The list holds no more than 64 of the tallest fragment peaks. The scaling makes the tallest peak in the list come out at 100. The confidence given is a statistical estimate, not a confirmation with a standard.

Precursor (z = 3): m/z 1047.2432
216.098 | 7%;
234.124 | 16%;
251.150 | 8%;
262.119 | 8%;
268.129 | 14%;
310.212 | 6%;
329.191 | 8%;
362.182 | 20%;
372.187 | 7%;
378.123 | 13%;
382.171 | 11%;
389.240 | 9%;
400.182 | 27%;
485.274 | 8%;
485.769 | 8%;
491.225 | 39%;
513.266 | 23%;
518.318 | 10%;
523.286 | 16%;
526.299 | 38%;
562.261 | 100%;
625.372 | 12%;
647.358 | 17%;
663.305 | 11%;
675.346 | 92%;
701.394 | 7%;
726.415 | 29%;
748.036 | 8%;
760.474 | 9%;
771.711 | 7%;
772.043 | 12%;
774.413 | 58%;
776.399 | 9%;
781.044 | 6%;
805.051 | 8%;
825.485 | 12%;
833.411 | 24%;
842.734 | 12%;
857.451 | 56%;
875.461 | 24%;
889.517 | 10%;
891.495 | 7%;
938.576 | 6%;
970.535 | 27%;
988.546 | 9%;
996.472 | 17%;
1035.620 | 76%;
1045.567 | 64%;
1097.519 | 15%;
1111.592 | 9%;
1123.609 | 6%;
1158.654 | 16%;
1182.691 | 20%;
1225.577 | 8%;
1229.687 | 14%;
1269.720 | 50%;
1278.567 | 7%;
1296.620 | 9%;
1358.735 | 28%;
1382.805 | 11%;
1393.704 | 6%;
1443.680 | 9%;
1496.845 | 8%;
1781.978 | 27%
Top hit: (pyro)-QLHEAIVTLGLAEPSTNISFPLVTVHLEK
Assignment confidence: near certain
Mods: cyclisation to pyroglutamate on the N-terminus
Elemental formula: C144H231N35O43
Calculated monoisotopic mass: 3138.6965 Da
Explained intensity: 75%
Bonds covered: 21 of 28
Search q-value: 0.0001
Organism: Homo sapiens
Measured neutral mass: 3138.708 Da
Residues whose order the peaks leave open: Q1-H3, P14-T16, P21-L22, L27-K29
What each peak is:
389.240 y(3)
526.299 y(4)
625.372 y(5)
726.415 y(6)
825.485 y(7)
1035.620 y(9)
518.318 y(9) 2+
1182.691 y(10)
1269.720 y(11)
1382.805 y(12)
1496.845 y(13)
1781.978 y(16)
891.495 y(16) 2+
362.182 b(3)
491.225 b(4)
562.261 b(5)
675.346 b(6)
774.413 b(7)
875.461 b(8)
988.546 b(9)
1045.567 b(10)
523.286 b(10) 2+
1158.654 b(11)
1229.687 b(12)
1358.735 b(13)
857.451 b(8)-H2O
970.535 b(9)-H2O
485.769 b(9)-H2O 2+
216.098 TN internal
251.150 LH internal
310.212 PLV internal
400.182 PSTN internal
513.266 PSTNI internal

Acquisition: Sample from Homo sapiens. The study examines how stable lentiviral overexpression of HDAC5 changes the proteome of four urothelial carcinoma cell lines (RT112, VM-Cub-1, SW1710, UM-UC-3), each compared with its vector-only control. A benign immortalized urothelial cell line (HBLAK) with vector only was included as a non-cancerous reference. Sample conditions: strain: VM-CUB-1; material: cultured cells; genotype: empty vector control; health: urothelial carcinoma; medium: DMEM GlutaMAX with 10% fetal calf serum. Enzymatic digestion was performed using trypsin. Instrument and fragmentation method: Q Exactive, HCD.